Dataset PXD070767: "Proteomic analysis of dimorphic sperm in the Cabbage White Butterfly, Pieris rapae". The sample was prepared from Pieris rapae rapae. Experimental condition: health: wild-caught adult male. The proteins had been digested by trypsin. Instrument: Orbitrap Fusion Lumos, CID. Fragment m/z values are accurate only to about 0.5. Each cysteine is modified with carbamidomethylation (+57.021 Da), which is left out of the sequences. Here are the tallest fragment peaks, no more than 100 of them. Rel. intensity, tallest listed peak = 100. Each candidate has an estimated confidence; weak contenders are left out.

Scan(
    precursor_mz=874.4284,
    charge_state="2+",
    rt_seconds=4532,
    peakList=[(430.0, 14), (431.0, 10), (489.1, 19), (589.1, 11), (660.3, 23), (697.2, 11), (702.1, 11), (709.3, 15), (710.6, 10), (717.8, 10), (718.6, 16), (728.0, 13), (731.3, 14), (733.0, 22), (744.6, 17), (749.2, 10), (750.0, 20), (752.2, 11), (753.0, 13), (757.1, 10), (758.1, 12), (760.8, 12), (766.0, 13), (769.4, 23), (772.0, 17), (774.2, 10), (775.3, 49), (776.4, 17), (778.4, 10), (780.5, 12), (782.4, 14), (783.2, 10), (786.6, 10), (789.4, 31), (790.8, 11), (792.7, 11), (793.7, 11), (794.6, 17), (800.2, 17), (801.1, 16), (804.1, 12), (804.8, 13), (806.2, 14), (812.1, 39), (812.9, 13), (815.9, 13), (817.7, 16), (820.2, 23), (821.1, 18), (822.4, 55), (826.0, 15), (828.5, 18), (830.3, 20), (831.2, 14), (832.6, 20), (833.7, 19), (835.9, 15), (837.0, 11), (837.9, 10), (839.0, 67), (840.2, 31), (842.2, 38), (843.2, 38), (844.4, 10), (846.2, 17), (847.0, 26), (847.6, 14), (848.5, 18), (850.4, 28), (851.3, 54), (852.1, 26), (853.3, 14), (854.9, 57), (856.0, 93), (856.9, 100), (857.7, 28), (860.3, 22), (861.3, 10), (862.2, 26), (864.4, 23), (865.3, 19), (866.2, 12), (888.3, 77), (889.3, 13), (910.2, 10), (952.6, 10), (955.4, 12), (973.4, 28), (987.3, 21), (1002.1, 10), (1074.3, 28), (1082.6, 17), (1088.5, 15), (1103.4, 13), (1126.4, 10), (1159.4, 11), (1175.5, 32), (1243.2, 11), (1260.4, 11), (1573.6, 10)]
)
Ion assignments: [(589.1, "y5"), (660.3, "y6"), (733.0, "y13 2+"), (775.3, "y7"), (776.4, "y7 iso1"), (789.4, "y14 2+"), (860.3, "b8"), (861.3, "b8 iso1"), (888.3, "y8"), (889.3, "y8 iso1"), (955.4, "b9-H2O"), (973.4, "b9"), (987.3, "y9"), (1074.3, "y10"), (1088.5, "b10"), (1159.4, "b11"), (1175.5, "y11"), (1573.6, "b15")]
Suggested sequence: GLICETSVLDADEGIR
Estimated confidence: confident, 99%
PTMs: only the fixed ones | Formula: C72H122N20O28S | Theoretical neutral mass: 1746.8458 Da | Mass error: -2.0 ppm | Bonds covered: 10 of 15 | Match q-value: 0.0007 | Observed mass: 1746.842 Da | Residues the ladder does not order: G1-L2, C4-E5, D12-I15